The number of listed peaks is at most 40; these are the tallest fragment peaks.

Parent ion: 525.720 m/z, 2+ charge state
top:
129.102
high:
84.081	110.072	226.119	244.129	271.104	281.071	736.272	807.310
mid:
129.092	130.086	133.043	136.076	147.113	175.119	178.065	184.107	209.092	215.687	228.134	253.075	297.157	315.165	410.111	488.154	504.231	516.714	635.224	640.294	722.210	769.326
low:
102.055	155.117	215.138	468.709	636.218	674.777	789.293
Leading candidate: DKATFGC(cam)HD - confident, 99%
Mods: carbamidomethylation on C7
Formula: C43H63N13O16S
Matched intensity: 48%
Cleavages seen: 5 of 8
Measured neutral mass: 1049.425 Da
Termini: one end was not made by the enzyme
Order not fixed by the main ion series: D1-K2, G6-C7, H8-D9
Fragment ions:
m/z 84.081: immonium K-NH3
m/z 110.072: immonium H
m/z 133.043: immonium C(cam)
m/z 226.119: b(2)-H2O
m/z 244.129: b(2)
m/z 271.104: y(2)
m/z 297.157: b(3)-H2O
m/z 315.165: b(3)
m/z 488.154: y(4)
m/z 516.714: precursor-H2O^2
m/z 635.224: y(5)
m/z 736.272: y(6)
m/z 789.293: y(7)-H2O
m/z 807.310: y(7)

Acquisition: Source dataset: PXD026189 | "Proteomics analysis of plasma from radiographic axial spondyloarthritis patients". This one is from Homo sapiens. Sample details: material: depleted plasma; treatment: adalimumab; clinical group: axial spondyloarthritis, non-responder. Proteins were subjected to digestion with trypsin. These spectra were measured on Q Exactive HF.